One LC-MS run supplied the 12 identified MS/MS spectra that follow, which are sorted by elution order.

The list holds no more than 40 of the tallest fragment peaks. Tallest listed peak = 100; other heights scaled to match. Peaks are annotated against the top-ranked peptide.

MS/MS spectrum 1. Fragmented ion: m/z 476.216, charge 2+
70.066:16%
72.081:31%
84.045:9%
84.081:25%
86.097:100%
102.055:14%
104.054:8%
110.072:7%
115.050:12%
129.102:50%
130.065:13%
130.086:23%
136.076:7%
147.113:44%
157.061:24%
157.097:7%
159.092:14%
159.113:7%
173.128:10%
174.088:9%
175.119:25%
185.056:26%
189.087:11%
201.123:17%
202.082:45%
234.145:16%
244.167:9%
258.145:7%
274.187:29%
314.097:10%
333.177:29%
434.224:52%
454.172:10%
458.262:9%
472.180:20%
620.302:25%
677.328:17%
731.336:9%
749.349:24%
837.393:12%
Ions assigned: y1 +K at 147.113 | y3 +GE at 333.177 | y4 +T at 434.224 | y5 +W at 620.302 | y6 +E at 749.349 | b2 +SN at 202.082 | y1-18 at 129.102 | y1-17 at 130.086 | y2-18 at 258.145 | y6-18 at 731.336 | b2-17 at 185.056 | b3-17 at 314.097 | a2 at 174.088 | imm(E-18) at 84.045 | imm(K-17) at 84.081 | imm(E) at 102.055 | imm(W) at 159.092
Likeliest peptide: SNEWTGEK at M+1 99%

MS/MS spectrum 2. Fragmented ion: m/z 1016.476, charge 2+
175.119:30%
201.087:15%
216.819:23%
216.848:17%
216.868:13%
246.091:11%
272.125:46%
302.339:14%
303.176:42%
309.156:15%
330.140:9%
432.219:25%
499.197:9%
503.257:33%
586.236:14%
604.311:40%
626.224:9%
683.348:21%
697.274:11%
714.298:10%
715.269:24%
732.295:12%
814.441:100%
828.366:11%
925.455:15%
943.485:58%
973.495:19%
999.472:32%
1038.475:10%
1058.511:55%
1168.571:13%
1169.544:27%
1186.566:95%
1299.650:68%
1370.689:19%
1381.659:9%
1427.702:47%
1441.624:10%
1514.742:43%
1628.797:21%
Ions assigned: y1 +R at 175.119 | y2 +Q at 303.176 | y3 +E at 432.219 | y4 +A at 503.257 | y5 +T at 604.311 | y7 +PL at 814.441 | y8 +E at 943.485 | y9 +D at 1058.511 | y10 +Q at 1186.566 | y11 +I at 1299.650 | y12 +A at 1370.689 | y13 +G at 1427.702 | y14 +S at 1514.742 | y15 +N at 1628.797 | b2 +EA at 201.087 | b3 +A at 272.125 | b8 at 732.295 | y10-18 at 1168.571 | y10-17 at 1169.544 | b5-18 at 499.197 | b6-18 at 586.236 | b8-18 at 714.298 | b8-17 at 715.269 | b9-17 at 828.366 | int. MN at 246.091 | int. NSGA at 330.140
Likeliest peptide: EAAMNSGAIQDEPLTAEQR at M+1 99%

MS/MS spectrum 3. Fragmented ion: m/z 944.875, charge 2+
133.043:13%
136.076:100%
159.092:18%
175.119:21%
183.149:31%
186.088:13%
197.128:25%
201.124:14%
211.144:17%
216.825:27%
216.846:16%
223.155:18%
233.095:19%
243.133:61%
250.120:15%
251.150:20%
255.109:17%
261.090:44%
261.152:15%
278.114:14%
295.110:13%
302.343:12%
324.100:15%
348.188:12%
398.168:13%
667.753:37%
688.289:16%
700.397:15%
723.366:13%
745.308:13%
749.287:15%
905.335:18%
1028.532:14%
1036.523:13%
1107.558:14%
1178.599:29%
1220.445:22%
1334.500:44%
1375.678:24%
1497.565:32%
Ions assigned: b2 +YC(+57.02) at 324.100 | b5 +NLH at 688.289 | b6 +G at 745.308 | b7 +C(+57.02) at 905.335 | b9 +WE at 1220.445 | b10 +N at 1334.500 | b10^2+ at 667.753 | b11 +Y at 1497.565 | b11^2+ at 749.287 | y2-18 at 243.133 | int. LH-28 at 223.155 | int. ME-28 at 233.095 | int. NY-28 at 250.120 | int. LH at 251.150 | int. ME at 261.090 | int. NY at 278.114 | int. YM at 295.110 | imm(C(cam)) at 133.043 | imm(Y) at 136.076 | imm(W) at 159.092
Likeliest peptide: YC(+57.02)NLHGC(+57.02)WENYMEL 99%

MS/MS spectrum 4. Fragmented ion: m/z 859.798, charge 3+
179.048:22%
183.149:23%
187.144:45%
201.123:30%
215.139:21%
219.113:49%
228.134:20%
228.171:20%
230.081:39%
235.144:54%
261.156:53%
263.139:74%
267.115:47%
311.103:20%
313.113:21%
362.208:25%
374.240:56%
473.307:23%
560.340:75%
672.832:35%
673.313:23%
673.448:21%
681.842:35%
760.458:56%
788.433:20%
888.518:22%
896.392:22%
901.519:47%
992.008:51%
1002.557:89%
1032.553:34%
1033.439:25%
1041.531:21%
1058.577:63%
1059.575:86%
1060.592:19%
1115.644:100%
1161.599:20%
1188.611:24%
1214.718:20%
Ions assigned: y2 +NK at 261.156 | y3 +L at 374.240 | y4 +V at 473.307 | y5 +S at 560.340 | y7 +SI at 760.458 | y8 +Q at 888.518 | y9 +N at 1002.557 | y10 +I at 1115.644 | y11 +V at 1214.718 | b2 +VY at 263.139 | b3 +V at 362.208 | b7 at 788.433 | b8 +L at 901.519 | b9 +M at 1032.553 | b10 +E at 1161.599 | b12^2+ +NS at 681.842 | b12-18^2+ at 672.832 | a2 at 235.144 | int. SI at 201.123 | int. NL at 228.134 | int. VK at 228.171
Likeliest peptide: VYVKPSNLMENSVINQSISVLNK at M+1 99%

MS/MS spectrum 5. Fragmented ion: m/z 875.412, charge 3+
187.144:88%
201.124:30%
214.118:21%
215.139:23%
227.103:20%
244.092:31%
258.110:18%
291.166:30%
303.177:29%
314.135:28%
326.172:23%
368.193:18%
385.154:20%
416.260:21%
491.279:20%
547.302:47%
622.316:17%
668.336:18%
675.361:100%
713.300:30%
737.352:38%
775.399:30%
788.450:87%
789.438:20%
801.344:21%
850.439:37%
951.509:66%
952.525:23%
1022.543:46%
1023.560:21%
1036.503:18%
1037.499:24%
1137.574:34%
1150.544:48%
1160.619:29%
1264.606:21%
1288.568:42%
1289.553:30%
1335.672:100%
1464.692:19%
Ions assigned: y2 +QR at 303.177 | y3 +L at 416.260 | y4 +M at 547.302 | y5 +Q at 675.361 | y6 +I at 788.450 | y7 +Y at 951.509 | y8 +A at 1022.543 | y9 +D at 1137.574 | y11 +PT at 1335.672 | y11^2+ at 668.336 | b10 at 1288.568 | b13^2+ +PTD at 801.344 | b3-18 at 385.154 | int. EP at 227.103 | int. QE at 258.110 | int. PTD at 314.135
Likeliest peptide: DTWQEAWNKEPTDAYIQMLQR at M+1 95%

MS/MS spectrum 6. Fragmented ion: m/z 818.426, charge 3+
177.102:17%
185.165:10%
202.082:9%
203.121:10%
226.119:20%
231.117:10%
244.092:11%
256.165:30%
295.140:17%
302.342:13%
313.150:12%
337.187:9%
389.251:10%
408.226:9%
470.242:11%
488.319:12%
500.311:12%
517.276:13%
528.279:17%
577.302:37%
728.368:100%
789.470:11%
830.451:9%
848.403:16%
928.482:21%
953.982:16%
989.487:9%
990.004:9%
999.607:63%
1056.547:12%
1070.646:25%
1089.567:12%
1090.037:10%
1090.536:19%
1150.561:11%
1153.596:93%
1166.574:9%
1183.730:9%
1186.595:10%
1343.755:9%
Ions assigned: y5 at 517.276 | y7 +PN at 728.368 | y9 +SL at 928.482 | y11 +GA at 1056.547 | y12 +P at 1153.596 | y12^2+ at 577.302 | b2 +MV at 231.117 | b12 at 1186.595 | a2 at 203.121 | int. PGA at 226.119 | int. PGAS at 313.150 | int. PMLQ at 470.242
Likeliest peptide: MVAPMLQSSALGIPGASLPNPGSTR at M+1 90%

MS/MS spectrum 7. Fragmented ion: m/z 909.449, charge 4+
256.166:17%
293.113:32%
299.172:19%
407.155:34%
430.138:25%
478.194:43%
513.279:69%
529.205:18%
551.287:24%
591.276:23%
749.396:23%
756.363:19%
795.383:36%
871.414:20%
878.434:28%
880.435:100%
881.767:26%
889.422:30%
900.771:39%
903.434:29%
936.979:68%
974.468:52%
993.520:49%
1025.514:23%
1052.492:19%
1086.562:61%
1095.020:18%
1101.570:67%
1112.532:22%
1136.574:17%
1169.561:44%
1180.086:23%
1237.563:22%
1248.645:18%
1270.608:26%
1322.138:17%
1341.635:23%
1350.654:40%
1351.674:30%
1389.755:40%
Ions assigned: y5 at 513.279 | y7 +NE at 756.363 | y8 +F at 903.434 | y9 +A at 974.468 | y15^2+ at 795.383 | y17^2+ +GI at 880.435 | y18^2+ +L at 936.979 | y19^2+ +L at 993.520 | y20^2+ +W at 1086.562 | y24^2+ at 1322.138 | y24^3+ at 881.767 | y25^2+ +G at 1350.654 | y25^3+ at 900.771 | b2 +YE at 293.113 | b3 +N at 407.155 | b4 +A at 478.194 | b5 +L at 591.276 | int. NAL at 299.172 | int. GPC(+57.02)D at 430.138
Likeliest peptide: YENALQTIGPC(+57.02)DVWLLGIGHNGHIAFNEPGSPR at M+2 90%

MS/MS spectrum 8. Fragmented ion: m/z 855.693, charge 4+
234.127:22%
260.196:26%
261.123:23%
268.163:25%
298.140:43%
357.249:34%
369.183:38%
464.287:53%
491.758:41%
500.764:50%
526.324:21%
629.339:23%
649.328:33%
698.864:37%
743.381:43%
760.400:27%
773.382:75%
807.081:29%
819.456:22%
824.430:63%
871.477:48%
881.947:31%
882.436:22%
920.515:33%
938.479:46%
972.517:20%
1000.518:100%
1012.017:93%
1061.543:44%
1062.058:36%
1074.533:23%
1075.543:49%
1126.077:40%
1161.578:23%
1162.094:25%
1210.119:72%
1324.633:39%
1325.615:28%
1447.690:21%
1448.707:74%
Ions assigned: y2 +IK at 260.196 | y4 +GF at 464.287 | y15^2+ at 824.430 | y16^2+ +D at 881.947 | y17^2+ +I at 938.479 | y18^2+ +F at 1012.017 | y19^2+ +V at 1061.543 | y20^2+ +E at 1126.077 | y21^2+ +A at 1161.578 | y22^2+ +P at 1210.119 | y22^3+ at 807.081 | b3 +RPD at 369.183 | b5 +FL at 629.339 | b7 +GG at 743.381 | b8 +K at 871.477 | b9 +E at 1000.518 | b9^2+ at 500.764 | b12^2+ +PAE at 649.328 | b13^2+ +V at 698.864 | b9-18^2+ at 491.758 | int. EPA at 298.140
Likeliest peptide: RPDFLGGKEPAEVFIDGWRPDLSGVTDGFIK at M+1 90%

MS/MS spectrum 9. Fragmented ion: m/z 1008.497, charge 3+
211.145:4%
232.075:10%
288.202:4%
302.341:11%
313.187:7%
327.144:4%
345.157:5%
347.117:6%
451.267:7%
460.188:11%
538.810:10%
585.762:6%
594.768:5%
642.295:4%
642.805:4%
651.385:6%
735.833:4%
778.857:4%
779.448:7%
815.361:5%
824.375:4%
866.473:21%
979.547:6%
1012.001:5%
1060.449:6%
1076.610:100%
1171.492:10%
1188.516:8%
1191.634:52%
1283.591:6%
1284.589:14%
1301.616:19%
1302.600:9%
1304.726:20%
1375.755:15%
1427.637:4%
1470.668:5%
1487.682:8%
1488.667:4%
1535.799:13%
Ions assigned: y2 +LR at 288.202 | y3 +Y at 451.267 | y5 +SL at 651.385 | y6 +Q at 779.448 | y7 +S at 866.473 | y8 +L at 979.547 | y9 +P at 1076.610 | y9^2+ at 538.810 | y10 +D at 1191.634 | y11 +I at 1304.726 | y12 +A at 1375.755 | y13 +C(+57.02) at 1535.799 | b3 +QAL at 313.187 | b11 at 1188.516 | b11^2+ at 594.768 | b12 +L at 1301.616 | b13 +W at 1487.682 | b14^2+ +C(+57.02) at 824.375 | b11-17 at 1171.492 | b11-18^2+ at 585.762 | b12-18 at 1283.591 | b12-17 at 1284.589 | b12-18^2+ at 642.295 | b12-17^2+ at 642.805 | b13-17 at 1470.668 | b13-17^2+ at 735.833 | b14-18^2+ at 815.361 | int. PL at 211.145 | int. C(+57.02)A at 232.075 | int. C(+57.02)AI at 345.157 | int. WC(+57.02) at 347.117 | int. C(+57.02)AID at 460.188
Likeliest peptide: QALSSFSHDSQLWC(+57.02)AIDPLSQSLYLR at M+1 99%

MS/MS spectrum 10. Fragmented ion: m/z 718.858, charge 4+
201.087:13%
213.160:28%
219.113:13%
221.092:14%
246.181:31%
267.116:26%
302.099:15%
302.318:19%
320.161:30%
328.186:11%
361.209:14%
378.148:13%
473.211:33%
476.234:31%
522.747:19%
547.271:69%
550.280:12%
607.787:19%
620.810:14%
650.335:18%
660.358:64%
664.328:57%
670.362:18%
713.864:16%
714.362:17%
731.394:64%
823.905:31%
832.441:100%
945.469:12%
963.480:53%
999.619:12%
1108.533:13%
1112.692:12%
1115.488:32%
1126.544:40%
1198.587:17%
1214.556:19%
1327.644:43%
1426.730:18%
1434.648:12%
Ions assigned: y2 +VK at 246.181 | y3 +D at 361.209 | y4 +D at 476.234 | y5 +A at 547.271 | y6 +L at 660.358 | y7 +A at 731.394 | y8 +T at 832.441 | y9 +M at 963.480 | y10 +Y at 1126.544 | b2 +VI at 213.160 | b3 +D at 328.186 | b5 +WR at 670.362 | b11 at 1327.644 | b11^2+ at 664.328 | b12 +V at 1426.730 | b12^2+ at 713.864 | b14^2+ +YG at 823.905 | y9-18 at 945.469 | y10-18 at 1108.533 | int. AE at 201.087 | int. YG at 221.092 | int. ADD at 302.099 | int. VYG at 320.161 | b12^2+ isotope at 714.362
Likeliest peptide: VIDWRPC(+57.02)SLAEVYGVYMTALADDVK at M+1 99%

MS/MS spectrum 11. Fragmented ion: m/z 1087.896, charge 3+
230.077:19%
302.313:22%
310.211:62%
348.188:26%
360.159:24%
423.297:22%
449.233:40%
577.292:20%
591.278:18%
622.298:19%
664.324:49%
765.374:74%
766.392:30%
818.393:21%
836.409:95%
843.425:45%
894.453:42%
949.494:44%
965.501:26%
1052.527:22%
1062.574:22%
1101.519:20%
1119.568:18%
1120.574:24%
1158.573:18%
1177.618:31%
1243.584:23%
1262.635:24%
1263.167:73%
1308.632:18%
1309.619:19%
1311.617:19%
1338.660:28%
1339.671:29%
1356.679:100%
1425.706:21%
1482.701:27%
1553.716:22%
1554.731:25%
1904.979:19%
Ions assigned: y4 at 348.188 | y5 +T at 449.233 | y6 +Q at 577.292 | y7 +S at 664.324 | y8 +T at 765.374 | y9 +A at 836.409 | y10 +L at 949.494 | y11 +L at 1062.574 | y12 +D at 1177.618 | y13 +M at 1308.632 | y15 +SS at 1482.701 | y19 at 1904.979 | b5 at 591.278 | b11 at 1243.584 | b12 +I at 1356.679 | y9-18 at 818.393 | b12-18 at 1338.660 | b12-17 at 1339.671 | int. PLV at 310.211 | int. MDL at 360.159 | int. IPLV at 423.297
Likeliest peptide: YTQPTPIQENAIPLVLSSMDLLATSQTGSGK at M+1 90%

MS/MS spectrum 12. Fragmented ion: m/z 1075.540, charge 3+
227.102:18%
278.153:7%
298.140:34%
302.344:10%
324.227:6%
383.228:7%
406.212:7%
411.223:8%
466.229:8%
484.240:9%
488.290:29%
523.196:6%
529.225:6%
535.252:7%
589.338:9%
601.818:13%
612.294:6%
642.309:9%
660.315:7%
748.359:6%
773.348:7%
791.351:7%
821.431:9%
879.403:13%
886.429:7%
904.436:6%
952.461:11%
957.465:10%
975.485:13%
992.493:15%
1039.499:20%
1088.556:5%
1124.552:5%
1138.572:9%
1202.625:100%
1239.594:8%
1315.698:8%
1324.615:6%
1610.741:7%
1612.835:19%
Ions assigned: y2 +MK at 278.153 | y4 +AG at 406.212 | y5 +E at 535.252 | y7 +NV at 748.359 | y8 +M at 879.403 | y9 +L at 992.493 | y11 +PL at 1202.625 | y11^2+ at 601.818 | y12 +I at 1315.698 | y15 +PEA at 1612.835 | y20^2+ at 1124.552 | b7 at 660.315 | b8 +M at 791.351 | b9 +L at 904.436 | b10 +A at 975.485 | b11 +I at 1088.556 | b15 at 1610.741 | b6-18 at 529.225 | b7-18 at 642.309 | b8-18 at 773.348 | b9-18 at 886.429 | b10-18 at 957.465 | int. PE at 227.102 | int. PEA at 298.140 | int. IPL at 324.227 | int. PEAI at 411.223 | int. TC(+57.02)NF at 523.196
Likeliest peptide: TDGTTALMLAITC(+57.02)NFPEAIPLLMNVEAGMK at M+2 90%

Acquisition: Species of origin: Giardia duodenalis assemblage B. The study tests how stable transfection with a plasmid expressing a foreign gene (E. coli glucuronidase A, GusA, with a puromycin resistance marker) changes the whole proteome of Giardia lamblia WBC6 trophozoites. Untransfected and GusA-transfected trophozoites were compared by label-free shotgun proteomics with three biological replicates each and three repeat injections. Trophozoite pellets lysed in 8 M urea, reduced, alkylated, acetone precipitated, trypsin digested; 500 ng injected in triplicate on EASY-nLC 1000 C18 60 min gradient, Q Exactive HF, top-15 data-dependent acquisition. Peptides were generated by digestion with trypsin. The measurements used Q Exactive HF as the mass spectrometer and HCD for fragmentation.